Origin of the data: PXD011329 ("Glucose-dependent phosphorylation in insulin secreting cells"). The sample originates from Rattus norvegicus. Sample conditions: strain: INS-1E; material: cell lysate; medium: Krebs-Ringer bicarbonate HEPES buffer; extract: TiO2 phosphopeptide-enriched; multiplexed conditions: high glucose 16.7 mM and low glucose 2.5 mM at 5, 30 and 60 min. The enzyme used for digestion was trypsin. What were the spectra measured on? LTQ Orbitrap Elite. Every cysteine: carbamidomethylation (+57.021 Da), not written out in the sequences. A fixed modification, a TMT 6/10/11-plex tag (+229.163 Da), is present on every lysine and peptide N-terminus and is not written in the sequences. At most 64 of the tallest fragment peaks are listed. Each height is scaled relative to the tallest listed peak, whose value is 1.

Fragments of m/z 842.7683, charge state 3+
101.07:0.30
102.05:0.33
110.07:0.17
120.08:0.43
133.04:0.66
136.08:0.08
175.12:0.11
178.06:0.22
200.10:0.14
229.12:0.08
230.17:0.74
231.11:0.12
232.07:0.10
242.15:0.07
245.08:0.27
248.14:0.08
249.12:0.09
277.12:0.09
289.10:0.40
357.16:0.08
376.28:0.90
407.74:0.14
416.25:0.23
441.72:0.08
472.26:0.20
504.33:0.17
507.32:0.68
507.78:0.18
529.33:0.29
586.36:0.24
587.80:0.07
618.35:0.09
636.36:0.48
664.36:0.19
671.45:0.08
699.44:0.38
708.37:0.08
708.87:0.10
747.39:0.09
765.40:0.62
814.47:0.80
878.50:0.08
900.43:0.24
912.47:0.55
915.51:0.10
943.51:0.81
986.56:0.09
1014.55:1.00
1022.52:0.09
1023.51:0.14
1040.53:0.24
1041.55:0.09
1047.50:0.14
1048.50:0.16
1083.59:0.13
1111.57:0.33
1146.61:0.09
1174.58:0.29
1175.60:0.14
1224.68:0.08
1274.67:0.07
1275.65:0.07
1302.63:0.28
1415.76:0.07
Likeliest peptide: WLGLDEACQLAQFEEMK
Confidence in the match: high
Mods: only the fixed ones; Formula: C107[13C]8H178N24[15N]2O33S2; Mass error: +5.2 ppm; Source protein: Bis(5'-nucleosyl)-tetraphosphatase [asymmetrical] (Nudt2, Q6PEC0); Position in protein: 116-132; Precursor neutral mass: 2525.283 Da; Order not fixed by the main ion series: none
Ions assigned:
101.07:0.30 Imm-Q
102.05:0.33 Imm-E
110.07:0.17 ?
120.08:0.43 Imm-F
133.04:0.66 Imm-C(cam)
136.08:0.08 ?
175.12:0.11 ?
178.06:0.22 ?
200.10:0.14 int. AQ
229.12:0.08 int. LD
230.17:0.74 whole tag
231.11:0.12 ?
232.07:0.10 int. AC
242.15:0.07 int. QL
245.08:0.27 int. DE
248.14:0.08 ?
249.12:0.09 int. FE-CO
277.12:0.09 int. FE
289.10:0.40 int. CQ
357.16:0.08 ?
376.28:0.90 y1
407.74:0.14 ?
416.25:0.23 b1
441.72:0.08 ?
472.26:0.20 ?
504.33:0.17 ?
507.32:0.68 y2
507.78:0.18 ?
529.33:0.29 b2
586.36:0.24 b3
587.80:0.07 ?
618.35:0.09 y3-H2O
636.36:0.48 y3
664.36:0.19 ?
671.45:0.08 ?
699.44:0.38 b4
708.37:0.08 ?
708.87:0.10 ?
747.39:0.09 y4-H2O
765.40:0.62 y4
814.47:0.80 b5
878.50:0.08 ?
900.43:0.24 ?
912.47:0.55 y5
915.51:0.10 a6
943.51:0.81 b6
986.56:0.09 a7
1014.55:1.00 b7
1022.52:0.09 y6-H2O
1023.51:0.14 y6-NH3
1040.53:0.24 y6
1041.55:0.09 ?
1047.50:0.14 y16-NH3++
1048.50:0.16 ?
1083.59:0.13 ?
1111.57:0.33 y7
1146.61:0.09 ?
1174.58:0.29 b8
1175.60:0.14 ?
1224.68:0.08 ?
1274.67:0.07 ?
1275.65:0.07 ?
1302.63:0.28 b9
1415.76:0.07 ?